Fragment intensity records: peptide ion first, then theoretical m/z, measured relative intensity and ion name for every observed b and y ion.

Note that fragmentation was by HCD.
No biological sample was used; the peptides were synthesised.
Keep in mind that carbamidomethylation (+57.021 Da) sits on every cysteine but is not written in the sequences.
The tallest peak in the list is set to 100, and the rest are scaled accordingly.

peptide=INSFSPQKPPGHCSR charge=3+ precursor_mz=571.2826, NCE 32
175.119 3 y1
228.134 23 b2
262.151 1 y2
315.166 8 b3
357.161 3 y6²⁺
405.687 21 y7²⁺
422.182 2 y3
462.235 1 b4
469.735 10 y8²⁺
533.764 1 y9²⁺
549.267 1 b5
559.241 2 y4
582.291 42 y10²⁺
616.262 2 y5
625.807 28 y11²⁺
699.341 11 y12²⁺
713.315 18 y6
742.857 44 y13²⁺
799.878 31 y14²⁺
810.368 100 y7
938.463 9 y8
1066.521 3 y9
1163.574 6 y10

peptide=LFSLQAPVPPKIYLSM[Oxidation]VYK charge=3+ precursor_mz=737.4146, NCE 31
147.113 7 y1
261.160 36 b2
310.176 12 y2
348.192 20 b3
409.245 3 y3
580.823 1 y9²⁺
589.334 1 b5
629.349 4 y10²⁺
643.312 5 y5
660.372 3 b6
677.876 100 y11²⁺
727.410 1 y12²⁺
756.396 3 y6
757.424 1 b7
775.936 11 y13²⁺
811.455 25 y14²⁺
875.484 14 y15²⁺
919.459 7 y7
932.026 8 y16²⁺
975.542 41 y17²⁺
1032.543 4 y8
1049.076 10 y18²⁺
1050.598 3 b10
1160.638 1 y9
1257.691 4 y10
1291.777 6 b12
1354.744 17 y11
1550.865 4 y13

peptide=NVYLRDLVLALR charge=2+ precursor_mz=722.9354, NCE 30
175.119 100 y1
214.119 37 b2
288.203 7 y2
359.240 10 y3
377.182 22 b3
472.324 16 y4
487.277 10 b8²⁺
543.819 12 b9²⁺
571.393 9 y5
579.338 7 b10²⁺
616.380 10 y10²⁺
646.367 13 b5
665.914 7 y11²⁺
684.477 55 y6
761.394 49 b6
799.504 34 y7
874.478 9 b7
973.547 28 b8
1086.631 24 b9
1157.668 33 b10
1270.752 45 b11

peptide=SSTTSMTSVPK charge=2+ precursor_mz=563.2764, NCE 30
147.113 10 y1
175.071 18 b2
244.166 100 y2
343.234 7 y3
425.721 2 y8²⁺
430.266 8 y4
531.314 18 y5
662.354 23 y6
749.386 57 y7
850.434 50 y8
951.482 26 y9
1038.514 1 y10

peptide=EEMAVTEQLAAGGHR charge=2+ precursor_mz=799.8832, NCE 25
259.092 14 b2
369.199 11 y3
390.133 20 b3
426.221 15 y4
461.170 27 b4
497.258 17 y5
520.268 14 y10²⁺
560.238 12 b5
568.295 25 y6
605.320 18 y12²⁺
661.286 10 b6
670.841 20 y13²⁺
681.379 18 y7
809.438 17 y8
938.480 27 y9
1039.528 100 y10
1138.596 32 y11

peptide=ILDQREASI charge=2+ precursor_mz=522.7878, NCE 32
132.102 8 y1
219.134 12 y2
227.175 14 b2
342.202 2 b3
457.241 2 b8²⁺
466.246 2 y8²⁺
575.315 5 y5
626.362 2 b5
703.373 41 y6
755.405 4 b6
818.400 100 y7
826.442 10 b7
913.474 12 b8
931.484 42 y8

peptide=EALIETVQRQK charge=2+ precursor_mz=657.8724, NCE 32
147.113 6 y1
201.087 67 b2
275.171 3 y2
314.171 69 b3
380.227 3 y6²⁺
427.255 9 b4
431.272 13 y3
444.749 11 y7²⁺
501.291 30 y8²⁺
556.298 3 b5
557.833 31 y9²⁺
559.331 23 y4
593.351 10 y10²⁺
657.345 9 b6
759.447 54 y6
888.490 100 y7
1001.574 41 y8
1040.573 3 b9
1114.658 7 y9
1168.632 3 b10